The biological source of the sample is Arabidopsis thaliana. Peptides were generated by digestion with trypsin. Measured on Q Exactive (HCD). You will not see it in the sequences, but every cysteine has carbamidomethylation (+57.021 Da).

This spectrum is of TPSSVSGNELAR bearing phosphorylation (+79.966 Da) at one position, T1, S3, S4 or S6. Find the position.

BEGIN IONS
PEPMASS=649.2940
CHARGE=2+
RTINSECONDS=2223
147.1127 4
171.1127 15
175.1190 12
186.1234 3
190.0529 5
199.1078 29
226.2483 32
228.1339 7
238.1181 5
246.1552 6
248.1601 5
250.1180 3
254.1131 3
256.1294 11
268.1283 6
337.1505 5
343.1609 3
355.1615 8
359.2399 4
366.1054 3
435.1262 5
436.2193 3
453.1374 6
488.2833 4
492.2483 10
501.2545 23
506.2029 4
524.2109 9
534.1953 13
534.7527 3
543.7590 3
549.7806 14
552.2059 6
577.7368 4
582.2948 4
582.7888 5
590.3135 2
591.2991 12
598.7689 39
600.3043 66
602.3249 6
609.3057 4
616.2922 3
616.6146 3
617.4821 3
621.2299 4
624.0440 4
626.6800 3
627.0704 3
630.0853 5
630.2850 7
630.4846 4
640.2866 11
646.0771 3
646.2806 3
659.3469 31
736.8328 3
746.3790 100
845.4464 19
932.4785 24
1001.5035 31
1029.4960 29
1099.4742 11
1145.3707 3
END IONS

S3 accounts for b3 at 366.1054 and y9 at 932.4785, which S4 cannot do. The modification must be on S3, not on T1, to fit b2 at 199.1078, y11^2 at 598.7689 and y10 at 1099.4742. Ion evidence (y7 at 746.3790, y8 at 845.4464 and y9 at 932.4785) fits S3, not S6. The modified residue is S3: TPS(ph)SVSGNELAR.

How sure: high, 99%
Peak annotations:
- y1, 175.1190
- y2, 246.1552
- y3, 359.2399
- y4, 488.2833
- y5, 602.3249
- y6, 659.3469
- y7, 746.3790
- y8, 845.4464
- y9, 932.4785
- y10, 1099.4742
- y11^2, 598.7689
- b2, 199.1078
- b3, 366.1054
- b4, 453.1374
- b5, 552.2059
- y10-H3PO4, 1001.5035
- y10-H3PO4^2, 501.2545
- y11-H3PO4^2, 549.7806
- b3-H3PO4, 268.1283
- b4-H3PO4, 355.1615
- b4-H2O, 435.1262
- b5-H2O, 534.1953
- b6-H2O, 621.2299
- a2, 171.1127
- a5, 524.2109
- precursor-H3PO4^2, 600.3043
- precursor-H2O^2, 640.2866